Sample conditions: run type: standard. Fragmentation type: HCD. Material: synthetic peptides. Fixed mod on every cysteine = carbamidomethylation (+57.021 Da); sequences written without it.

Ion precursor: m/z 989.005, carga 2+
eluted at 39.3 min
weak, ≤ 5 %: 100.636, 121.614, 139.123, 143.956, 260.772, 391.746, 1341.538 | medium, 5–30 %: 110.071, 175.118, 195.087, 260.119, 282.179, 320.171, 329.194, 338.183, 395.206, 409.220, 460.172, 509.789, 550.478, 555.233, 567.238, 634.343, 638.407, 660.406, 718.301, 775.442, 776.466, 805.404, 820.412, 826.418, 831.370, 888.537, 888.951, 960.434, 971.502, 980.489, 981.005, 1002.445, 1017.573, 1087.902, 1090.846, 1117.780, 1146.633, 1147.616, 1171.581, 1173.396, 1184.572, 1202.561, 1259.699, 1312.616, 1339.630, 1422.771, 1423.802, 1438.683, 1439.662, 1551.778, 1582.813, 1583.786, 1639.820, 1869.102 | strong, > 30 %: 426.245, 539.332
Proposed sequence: SLHGCYLEELHVLPPGR
Confidence: 99%
Modified residues: only the fixed ones
Calculated monoisotopic mass: 1975.9938 Da
Intensity explained: 70%
Bond coverage: 14 of 16
Neutral mass: 1975.995 Da
Annotated peaks: imm(H) at 110.071, y1 at 175.118, internal HG at 195.087, b3-18 at 320.171, y3 at 329.194, b3 at 338.183, b4 at 395.206, y4-17 at 409.220, y4 at 426.245, y5 at 539.332, b5 at 555.233, y6 at 638.407, b6 at 718.301, y7 at 775.442, y14^2 at 820.412, b7 at 831.370, y8 at 888.537, y15^2 at 888.951, b8 at 960.434, parent-17^2 at 980.489, y9 at 1017.573, y10 at 1146.633, b10 at 1202.561, y11 at 1259.699, b11 at 1339.630, y12 at 1422.771, b12 at 1438.683, b13 at 1551.778, y13 at 1582.813, y14 at 1639.820